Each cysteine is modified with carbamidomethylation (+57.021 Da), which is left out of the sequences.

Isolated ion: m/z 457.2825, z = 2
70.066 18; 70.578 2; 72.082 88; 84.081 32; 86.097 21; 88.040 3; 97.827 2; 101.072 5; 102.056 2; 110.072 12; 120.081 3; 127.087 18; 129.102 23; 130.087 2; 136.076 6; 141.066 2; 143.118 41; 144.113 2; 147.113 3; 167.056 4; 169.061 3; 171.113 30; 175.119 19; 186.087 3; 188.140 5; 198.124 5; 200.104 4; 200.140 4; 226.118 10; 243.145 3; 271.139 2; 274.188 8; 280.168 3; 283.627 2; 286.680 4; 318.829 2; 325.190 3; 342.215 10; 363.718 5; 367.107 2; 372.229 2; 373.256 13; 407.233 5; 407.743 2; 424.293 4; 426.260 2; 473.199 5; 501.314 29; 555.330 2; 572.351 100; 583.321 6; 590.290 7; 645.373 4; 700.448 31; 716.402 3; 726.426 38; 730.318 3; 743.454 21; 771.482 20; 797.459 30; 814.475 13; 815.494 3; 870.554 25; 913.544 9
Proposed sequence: VAK(carb)AQVVR
Assignment confidence: probable, 90%
Organism: Pseudomonas aeruginosa
Interpreted peaks: 572.351 is y5, 72.082 is V immonium, 143.118 is a2, 726.426 is y6-NH3, 171.113 is b2, 797.459 is y7-NH3, 501.314 is y4, 743.454 is y6, 175.119 is y1, 373.256 is y3, 342.215 is b3, 274.188 is y2, 101.072 is Q immonium, 363.718 is y6-NH3^2+, 198.124 is b4-H2O^2+, 286.680 is y5^2+, 200.104 is internal AQ, 325.190 is b3-NH3, 243.145 is internal AK(carb), 372.229 is y6^2+, 407.743 is y7^2+, 555.330 is y5-NH3

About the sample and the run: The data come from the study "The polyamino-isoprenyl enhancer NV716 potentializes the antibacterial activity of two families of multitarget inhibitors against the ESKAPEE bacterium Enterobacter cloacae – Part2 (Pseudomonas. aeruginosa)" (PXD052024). This one is from Pseudomonas aeruginosa BWHPSA046. Conditions of this sample: strain: PAO1; material: total cell lysate; extract: streptavidin enrichment of desthiobiotin-clicked proteins. Protease for the digest: trypsin. Acquired on Q Exactive Plus. The peak lists were processed by MaxQuant, which moves fragments of known charge to their 1+ m/z.